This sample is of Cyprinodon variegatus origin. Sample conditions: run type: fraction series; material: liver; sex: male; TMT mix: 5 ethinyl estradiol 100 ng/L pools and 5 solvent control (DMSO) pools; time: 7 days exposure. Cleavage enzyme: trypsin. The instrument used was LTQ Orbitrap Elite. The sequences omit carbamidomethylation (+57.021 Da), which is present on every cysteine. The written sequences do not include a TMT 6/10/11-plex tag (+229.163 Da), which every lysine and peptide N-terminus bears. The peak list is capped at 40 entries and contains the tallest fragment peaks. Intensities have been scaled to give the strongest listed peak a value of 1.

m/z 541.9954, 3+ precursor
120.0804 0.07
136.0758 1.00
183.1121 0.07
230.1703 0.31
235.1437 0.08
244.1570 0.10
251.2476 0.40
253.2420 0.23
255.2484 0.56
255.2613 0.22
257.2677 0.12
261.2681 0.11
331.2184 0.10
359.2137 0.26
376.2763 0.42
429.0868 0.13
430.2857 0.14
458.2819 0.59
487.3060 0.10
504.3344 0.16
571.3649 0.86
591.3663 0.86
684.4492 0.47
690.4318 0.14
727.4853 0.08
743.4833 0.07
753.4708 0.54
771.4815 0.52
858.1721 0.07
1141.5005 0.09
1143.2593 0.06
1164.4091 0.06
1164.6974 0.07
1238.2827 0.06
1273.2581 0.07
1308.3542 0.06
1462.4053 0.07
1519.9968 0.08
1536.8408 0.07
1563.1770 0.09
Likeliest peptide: EVLLSYVSQK - 0.99
Modifications: only the fixed ones | Molecular formula: C69[13C]8H128N14[15N]2O21 | Calculated monoisotopic mass: 1622.9649 Da | Precursor error: -0.3 ppm | Share of listed intensity explained: 69% | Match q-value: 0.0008 | Source protein: PROP1-like PPR domain-containing protein (A0A3Q2E421) | Position in protein: 1307-1316 | Neutral mass: 1622.964 Da
Fragment assignments: {"imm Y": 136.0758, "cleaved tag": 230.1703, "y2-NH3++": 244.1570, "a1+": 331.2184, "b1+": 359.2137, "y1+": 376.2763, "a2+": 430.2857, "b2+": 458.2819, "y2-NH3+": 487.3060, "y2+": 504.3344, "b3+": 571.3649, "y3+": 591.3663, "b4+": 684.4492, "y4+": 690.4318, "a5+": 743.4833, "b5-H2O+": 753.4708, "b5+": 771.4815}